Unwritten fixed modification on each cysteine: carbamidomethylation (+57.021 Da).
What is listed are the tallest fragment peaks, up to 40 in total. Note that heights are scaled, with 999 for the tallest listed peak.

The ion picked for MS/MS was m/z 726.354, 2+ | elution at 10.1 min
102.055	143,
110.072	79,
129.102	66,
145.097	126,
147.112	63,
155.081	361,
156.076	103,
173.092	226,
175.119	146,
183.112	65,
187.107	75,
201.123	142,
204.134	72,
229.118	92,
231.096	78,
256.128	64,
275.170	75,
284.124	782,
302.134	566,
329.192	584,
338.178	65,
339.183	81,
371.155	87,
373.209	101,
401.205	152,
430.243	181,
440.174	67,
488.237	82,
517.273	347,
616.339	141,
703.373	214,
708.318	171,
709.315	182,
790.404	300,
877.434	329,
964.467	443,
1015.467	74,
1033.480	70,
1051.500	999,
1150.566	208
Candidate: ATEVSSSSSVSTPGR, near certain
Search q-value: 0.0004
Observed mass: 1450.693 Da
Peptide ends: one end was not made by the enzyme
Residues the ladder does not order: A1-T2, P13-G14
Annotated peaks: 102.055 = E immonium, 145.097 = a2, 155.081 = b2-H2O, 173.092 = b2, 175.119 = y1, 187.107 = internal VS, 201.123 = internal EV-CO, 229.118 = internal EV, 231.096 = internal TE, 256.128 = internal TPG, 284.124 = b3-H2O, 302.134 = b3, 329.192 = y3, 373.209 = a4, 401.205 = b4, 430.243 = y4, 488.237 = b5, 517.273 = y5, 616.339 = y6, 703.373 = y7, 790.404 = y8, 877.434 = y9, 964.467 = y10, 1033.480 = y11-H2O, 1051.500 = y11, 1150.566 = y12

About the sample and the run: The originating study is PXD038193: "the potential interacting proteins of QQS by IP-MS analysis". The sample was prepared from Arabidopsis thaliana. Sample conditions: material: anthers; time: flower stage 12-15; genotype: QQS overexpression (35S:QQS-GFP); extract: anti-GFP immunoprecipitation. Proteolytic enzyme: trypsin. How were the spectra acquired? On LTQ, using HCD.